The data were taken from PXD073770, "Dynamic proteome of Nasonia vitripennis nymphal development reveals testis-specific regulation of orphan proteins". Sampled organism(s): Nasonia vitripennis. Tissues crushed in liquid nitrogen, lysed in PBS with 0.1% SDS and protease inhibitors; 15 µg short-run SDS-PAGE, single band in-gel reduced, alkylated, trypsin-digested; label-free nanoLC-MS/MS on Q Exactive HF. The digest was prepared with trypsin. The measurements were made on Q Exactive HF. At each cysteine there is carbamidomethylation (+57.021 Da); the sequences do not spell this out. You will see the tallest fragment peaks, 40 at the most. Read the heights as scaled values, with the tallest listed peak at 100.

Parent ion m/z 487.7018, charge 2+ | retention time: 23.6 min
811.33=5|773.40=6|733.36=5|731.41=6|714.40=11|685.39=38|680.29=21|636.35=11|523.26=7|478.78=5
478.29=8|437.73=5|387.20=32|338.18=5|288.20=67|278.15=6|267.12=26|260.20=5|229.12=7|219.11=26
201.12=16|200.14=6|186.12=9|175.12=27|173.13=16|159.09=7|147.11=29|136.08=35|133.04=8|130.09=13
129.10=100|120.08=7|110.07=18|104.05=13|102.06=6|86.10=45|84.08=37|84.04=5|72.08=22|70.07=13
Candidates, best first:
1. YMTGDEMK (prob. 98%)
Modifications: none
Molecular formula: C40H63N9O15S2
Monoisotopic mass: 973.3885 Da
Precursor error: +0.6 ppm
Intensity explained: 40%
Neutral mass: 973.389 Da
Fragment annotation:
| m/z | ion |
|---|---|
| 147.11 | y1 |
| 278.15 | y2 |
| 680.29 | y6 |
| 811.33 | y7 |
| 129.10 | y1-H2O |
| 130.09 | y1-NH3 |
| 267.12 | a2 |
| 84.04 | immonium E-H2O |
| 84.08 | immonium K-NH3 |
| 102.06 | immonium E |
| 104.05 | immonium M |
| 136.08 | immonium Y |